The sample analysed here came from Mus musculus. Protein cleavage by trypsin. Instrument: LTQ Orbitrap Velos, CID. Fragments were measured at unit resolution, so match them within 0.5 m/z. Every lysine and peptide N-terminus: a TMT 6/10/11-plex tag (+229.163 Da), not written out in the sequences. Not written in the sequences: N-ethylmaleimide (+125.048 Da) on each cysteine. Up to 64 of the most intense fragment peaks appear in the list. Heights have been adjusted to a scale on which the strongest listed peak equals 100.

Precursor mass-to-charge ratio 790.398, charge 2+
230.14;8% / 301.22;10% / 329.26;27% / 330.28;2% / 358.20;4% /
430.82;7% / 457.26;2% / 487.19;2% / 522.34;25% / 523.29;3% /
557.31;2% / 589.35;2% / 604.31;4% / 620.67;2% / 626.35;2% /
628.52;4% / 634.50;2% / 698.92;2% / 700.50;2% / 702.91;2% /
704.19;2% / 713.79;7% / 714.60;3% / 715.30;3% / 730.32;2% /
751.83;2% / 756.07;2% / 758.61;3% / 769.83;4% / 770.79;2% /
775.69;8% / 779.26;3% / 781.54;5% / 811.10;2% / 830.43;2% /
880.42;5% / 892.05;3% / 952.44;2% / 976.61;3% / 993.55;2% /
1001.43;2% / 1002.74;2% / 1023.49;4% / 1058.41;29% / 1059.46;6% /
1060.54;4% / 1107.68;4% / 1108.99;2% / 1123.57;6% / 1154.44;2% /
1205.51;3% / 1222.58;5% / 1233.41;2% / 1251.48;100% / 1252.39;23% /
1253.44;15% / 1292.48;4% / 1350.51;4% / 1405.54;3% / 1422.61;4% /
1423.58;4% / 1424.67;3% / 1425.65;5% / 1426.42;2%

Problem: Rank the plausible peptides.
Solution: VPMASCDFSIR
P(correct): 0.99
Close rivals: none

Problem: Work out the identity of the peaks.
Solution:
522.34: y4
1023.49: y8
1154.44: y9 +M
1251.48: y10 +P
626.35: y10²⁺
329.26: b1 +V
557.31: b3 +PM
628.52: b4 +A
715.30: b5 +S
1058.41: b7 +CD
1205.51: b8 +F
1292.48: b9 +S
1405.54: b10 +I
358.20: y3-NH3
301.22: a1
781.54: parent-H2O²⁺
523.29: y4 M+1
1059.46: b7 M+1
1252.39: y10 M+1

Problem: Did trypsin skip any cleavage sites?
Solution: No, none.

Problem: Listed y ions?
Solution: y4, y8, y9 and y10.

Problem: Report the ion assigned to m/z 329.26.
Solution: m/z 329.26 is labelled b1, which refers to the first residue (V), charge 1+.

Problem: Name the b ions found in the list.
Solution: b1, b3, b4, b5, b7, b8, b9 and b10.